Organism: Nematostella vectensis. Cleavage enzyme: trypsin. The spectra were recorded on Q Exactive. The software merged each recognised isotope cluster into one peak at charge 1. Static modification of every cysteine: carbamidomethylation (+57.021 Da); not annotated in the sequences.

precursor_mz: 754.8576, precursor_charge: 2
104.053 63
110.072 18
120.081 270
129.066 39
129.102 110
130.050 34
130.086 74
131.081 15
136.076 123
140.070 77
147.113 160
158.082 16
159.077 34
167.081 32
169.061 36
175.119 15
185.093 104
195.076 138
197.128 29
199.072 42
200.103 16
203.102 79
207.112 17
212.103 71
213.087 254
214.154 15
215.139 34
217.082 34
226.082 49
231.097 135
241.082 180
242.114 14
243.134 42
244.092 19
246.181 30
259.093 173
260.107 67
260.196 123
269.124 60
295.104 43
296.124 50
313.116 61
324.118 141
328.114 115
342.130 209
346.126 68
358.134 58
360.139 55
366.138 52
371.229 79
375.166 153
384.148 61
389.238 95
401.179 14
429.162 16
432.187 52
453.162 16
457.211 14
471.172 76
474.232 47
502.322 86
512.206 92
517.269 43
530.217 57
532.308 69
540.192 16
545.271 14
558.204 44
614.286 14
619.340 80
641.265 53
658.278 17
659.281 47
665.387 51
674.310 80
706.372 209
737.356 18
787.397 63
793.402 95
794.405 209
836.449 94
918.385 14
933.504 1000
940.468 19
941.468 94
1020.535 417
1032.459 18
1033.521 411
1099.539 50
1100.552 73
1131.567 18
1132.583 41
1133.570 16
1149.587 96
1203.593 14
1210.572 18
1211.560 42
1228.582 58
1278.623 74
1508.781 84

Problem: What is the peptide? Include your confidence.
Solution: ETEESPGNYIELK (0.99)

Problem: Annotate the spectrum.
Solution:
y1 147.113
y2 260.196
y3 389.238
y4 502.322
y5 665.387
y7 836.449
y8 933.504
y9 1020.535
y10 1149.587
y11 1278.623
b2 231.097
b3 360.139
y1-H2O 129.102
y1-NH3 130.086
y3-H2O 371.229
y10-H2O 1131.567
b2-H2O 213.087
b3-H2O 342.130
b4-H2O 471.172
b5-H2O 558.204
a2 203.102
SP-H2O internal 167.081
SP internal 185.093
ES-H2O internal 199.072
IE-CO internal 215.139
ES internal 217.082
EE-H2O internal 241.082
SPG internal 242.114
IE internal 243.134
EE internal 259.093
PGN internal 269.124
EES-H2O internal 328.114
EES internal 346.126
PGNY internal 432.187
PGNYI internal 545.271
PGNYIE internal 674.310
Y immonium 136.076

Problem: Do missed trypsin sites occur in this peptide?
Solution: No missed cleavages.

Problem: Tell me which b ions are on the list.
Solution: b2 and b3.

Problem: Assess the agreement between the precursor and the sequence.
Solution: The calculated value is m/z 754.8594, and the resulting error is -2.4 ppm.

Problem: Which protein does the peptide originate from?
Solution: Decapping nuclease (NEMVEDRAFT_v1g143699, A7T2Z4), residues 216 to 228 (shared; other genes: 1).